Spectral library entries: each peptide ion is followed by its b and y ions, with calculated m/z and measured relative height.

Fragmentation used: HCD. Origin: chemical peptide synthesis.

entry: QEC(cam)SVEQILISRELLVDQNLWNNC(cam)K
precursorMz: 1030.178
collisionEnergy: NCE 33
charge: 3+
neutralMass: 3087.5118
mz: [147.113,258.108,307.143,418.139,421.186,535.229,604.240,721.309,834.393,944.970,948.436,1001.512,1058.054,1076.494,1191.521,1243.147,1290.590]
intensity: [25,78,81,32,75,100,22,93,49,22,29,16,43,34,44,32,35]
assignment: ["y(1)","b(2)","y(2)","b(3)","y(3)","y(4)","b(5)","y(5)","y(6)","y(15)++","y(7)","y(16)++","y(17)++","y(8)","y(9)","y(20)++","y(10)"]

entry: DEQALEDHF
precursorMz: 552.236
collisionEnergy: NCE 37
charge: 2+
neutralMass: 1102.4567
mz: [166.086,245.077,303.145,330.653,373.135,418.172,444.173,547.215,660.299,731.336,859.394]
intensity: [52,74,100,5,33,55,13,54,55,60,6]
assignment: ["y(1)","b(2)","y(2)","y(5)++","b(3)","y(3)","b(4)","y(4)","y(5)","y(6)","y(7)"]

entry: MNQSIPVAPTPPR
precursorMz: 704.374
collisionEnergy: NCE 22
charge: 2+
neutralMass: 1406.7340
mz: [246.091,369.224,374.149,461.181,567.325,574.265,581.833,638.362,737.430,770.387,834.483,841.424,947.567,1034.599,1039.524]
intensity: [2,3,6,6,7,17,3,5,2,2,100,3,4,7,2]
assignment: ["b(2)","y(3)","b(3)","b(4)","y(5)","b(5)","y(11)++","y(6)","y(7)","b(7)","y(8)","b(8)","y(9)","y(10)","b(10)"]

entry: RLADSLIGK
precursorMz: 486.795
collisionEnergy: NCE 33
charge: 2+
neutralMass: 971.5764
mz: [147.113,204.134,317.218,341.230,456.257,517.334,543.289,656.373,703.398,769.457,816.483,826.478]
intensity: [20,75,15,1,28,6,40,100,2,42,2,19]
assignment: ["y(1)","y(2)","y(3)","b(3)","b(4)","y(5)","b(5)","b(6)","y(7)","b(7)","y(8)","b(8)"]

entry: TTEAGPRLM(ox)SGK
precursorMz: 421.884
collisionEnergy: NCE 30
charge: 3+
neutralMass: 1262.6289
mz: [147.113,203.103,204.134,291.166,402.723,431.234,438.202,466.753,531.274,551.286,581.798,707.387,804.440,861.461,932.498]
intensity: [20,43,14,14,9,37,3,84,100,3,59,5,7,9,9]
assignment: ["y(1)","b(2)","y(2)","y(3)","y(7)++","y(8)++","y(4)","y(9)++","y(10)++","y(5)","y(11)++","y(6)","y(7)","y(8)","y(9)"]

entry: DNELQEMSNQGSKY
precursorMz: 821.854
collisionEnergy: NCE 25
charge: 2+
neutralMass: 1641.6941
mz: [182.081,230.077,310.176,359.120,397.208,454.230,472.204,582.288,586.256,600.262,642.798,696.331,707.319,729.305,783.363,860.345,914.404,947.378,1043.446,1061.420,1171.505,1189.479,1246.500,1284.589,1333.532,1413.631]
intensity: [3,38,16,100,10,23,41,10,5,12,5,16,6,24,53,8,49,4,66,2,62,6,2,24,3,4]
assignment: ["y(1)","b(2)","y(2)","b(3)","y(3)","y(4)","b(4)","y(5)","y(10)++","b(5)","y(11)++","y(6)","y(12)++","b(6)","y(7)","b(7)","y(8)","b(8)","y(9)","b(9)","y(10)","b(10)","b(11)","y(11)","b(12)","y(12)"]

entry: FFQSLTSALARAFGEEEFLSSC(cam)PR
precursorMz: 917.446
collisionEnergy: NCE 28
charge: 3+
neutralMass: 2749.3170
mz: [175.119,272.172,295.144,423.203,510.235,519.234,606.266,719.350,842.891,866.419,878.439,934.952,970.470,1013.986,1064.510,1121.052,1164.568,1228.597,1302.132,1310.568]
intensity: [9,6,13,15,8,9,17,16,10,15,23,14,19,48,100,21,67,47,8,9]
assignment: ["y(1)","y(2)","b(2)","b(3)","b(4)","y(4)","y(5)","y(6)","y(14)++","y(7)","b(16)++","y(16)++","y(17)++","y(18)++","y(19)++","y(20)++","y(21)++","y(22)++","y(23)++","y(11)"]

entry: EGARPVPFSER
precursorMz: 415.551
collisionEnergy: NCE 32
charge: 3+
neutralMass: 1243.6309
mz: [175.119,256.135,304.162,318.161,391.194,414.210,511.262,529.791,538.262,558.301,610.331,635.315,831.436]
intensity: [33,3,7,24,66,7,2,3,81,14,21,100,3]
assignment: ["y(1)","b(5)++","y(2)","y(5)++","y(3)","b(4)","b(5)","y(9)++","y(4)","y(10)++","b(6)","y(5)","y(7)"]

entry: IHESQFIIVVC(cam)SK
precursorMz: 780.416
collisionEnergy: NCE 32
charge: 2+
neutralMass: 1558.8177
mz: [147.113,234.145,251.150,380.193,394.175,428.222,467.225,493.244,592.312,595.283,705.396,723.874,742.352,818.480,855.436,965.549,968.520,1067.588,1093.607,1180.639,1309.682]
intensity: [24,22,100,61,60,13,5,50,35,12,28,62,29,20,39,15,22,18,5,39,51]
assignment: ["y(1)","y(2)","b(2)","b(3)","y(3)","b(7)++","b(4)","y(4)","y(5)","b(5)","y(6)","y(12)++","b(6)","y(7)","b(7)","y(8)","b(8)","b(9)","y(9)","y(10)","y(11)"]

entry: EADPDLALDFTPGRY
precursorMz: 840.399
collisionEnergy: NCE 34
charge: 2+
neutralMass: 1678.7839
mz: [201.087,316.114,338.182,395.204,492.257,528.194,593.304,641.278,682.846,712.315,740.373,825.399,855.400,968.484,1039.521,1152.605,1267.632,1364.684,1479.711]
intensity: [5,11,3,6,100,5,35,15,7,14,78,3,70,74,77,23,12,27,4]
assignment: ["b(2)","b(3)","y(2)","y(3)","y(4)","b(5)","y(5)","b(6)","y(12)++","b(7)","y(6)","b(8)","y(7)","y(8)","y(9)","y(10)","y(11)","y(12)","y(13)"]

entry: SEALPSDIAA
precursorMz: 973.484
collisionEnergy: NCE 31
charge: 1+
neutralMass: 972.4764
mz: [161.092,217.082,288.119,389.203,401.203,573.288,686.372,700.315,813.399]
intensity: [2,37,100,1,15,54,4,13,4]
assignment: ["y(2)","b(2)","b(3)","y(4)","b(4)","y(6)","y(7)","b(7)","b(8)"]

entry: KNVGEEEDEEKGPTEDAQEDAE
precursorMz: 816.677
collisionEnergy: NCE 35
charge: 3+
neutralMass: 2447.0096
mz: [148.060,219.098,243.145,334.124,342.214,399.235,463.167,528.278,644.289,657.320,672.799,721.326,771.850,786.363,836.371,893.884,901.390,929.403,993.432,1030.432,1057.953,1115.467,1159.475,1160.465,1287.570]
intensity: [100,54,9,3,17,4,6,12,4,14,4,3,6,11,7,42,14,10,8,10,3,11,15,6,4]
assignment: ["y(1)","y(2)","b(2)","y(3)","b(3)","b(4)","y(4)","b(5)","b(11)++","b(6)","b(12)++","b(13)++","b(14)++","b(7)","b(15)++","b(16)++","b(8)","b(17)++","b(18)++","b(9)","b(19)++","b(20)++","b(10)","y(21)++","b(11)"]

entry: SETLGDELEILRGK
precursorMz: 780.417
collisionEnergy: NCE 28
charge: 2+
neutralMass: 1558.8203
mz: [147.113,204.134,217.082,318.130,360.235,431.214,473.319,479.290,488.235,536.803,565.314,586.404,603.262,621.856,672.380,678.854,715.446,732.305,736.901,828.530,845.389,957.573,974.431,1072.600,1087.515,1129.621,1242.705,1343.753,1356.701,1413.722]
intensity: [4,9,34,58,20,6,25,1,4,2,17,26,8,31,79,2,31,7,7,27,4,27,5,23,3,100,22,13,6,1]
assignment: ["y(1)","y(2)","b(2)","b(3)","y(3)","b(4)","y(4)","y(8)++","b(5)","y(9)++","y(10)++","y(5)","b(6)","y(11)++","y(12)++","b(12)++","y(6)","b(7)","y(13)++","y(7)","b(8)","y(8)","b(9)","y(9)","b(10)","y(10)","y(11)","y(12)","b(12)","b(13)"]